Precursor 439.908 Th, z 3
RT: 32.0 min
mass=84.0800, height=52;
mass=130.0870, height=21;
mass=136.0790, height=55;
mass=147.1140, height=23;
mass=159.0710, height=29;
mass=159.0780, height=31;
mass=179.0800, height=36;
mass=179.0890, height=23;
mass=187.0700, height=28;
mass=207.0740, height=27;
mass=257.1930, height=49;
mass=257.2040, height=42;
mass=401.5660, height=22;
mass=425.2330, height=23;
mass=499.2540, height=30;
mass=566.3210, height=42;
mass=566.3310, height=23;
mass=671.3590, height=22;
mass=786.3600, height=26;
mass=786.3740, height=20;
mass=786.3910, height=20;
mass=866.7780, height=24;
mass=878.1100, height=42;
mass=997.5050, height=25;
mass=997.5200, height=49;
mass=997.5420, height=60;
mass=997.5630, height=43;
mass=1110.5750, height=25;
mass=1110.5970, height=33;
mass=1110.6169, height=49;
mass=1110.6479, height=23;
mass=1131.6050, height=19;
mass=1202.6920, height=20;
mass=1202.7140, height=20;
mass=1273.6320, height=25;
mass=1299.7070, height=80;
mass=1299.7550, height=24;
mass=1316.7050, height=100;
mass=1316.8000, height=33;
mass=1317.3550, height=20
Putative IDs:
  DASRQLDKAVSK - 90%
Chemical formula: C54H96N18O20
Calculated monoisotopic mass: 1316.7048 Da
Species: Streptomyces globisporus
Precursor neutral mass: 1316.702 Da
Order not shown by the fragments: S3-L6, K8-S11
Peak annotations: imm K-NH3 (84.0800); y1-NH3 (130.0870); y1 (147.1140); a2 (159.0780); b2 (187.0700); y11(3+) (401.5660); y10(2+) (566.3310); b6 (671.3590); b7 (786.3740); y11 (1202.6920)

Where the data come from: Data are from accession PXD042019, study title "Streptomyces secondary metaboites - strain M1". Sample: Streptomyces globisporus. Experimental condition: strain: M1 (rhizosphere isolate); material: mycelium (intracellular proteins); time: 3 days; extract: tryptic/Lys-C peptides of TCA-precipitated protein. Digestion protease: trypsin. MS used: TripleTOF 5600.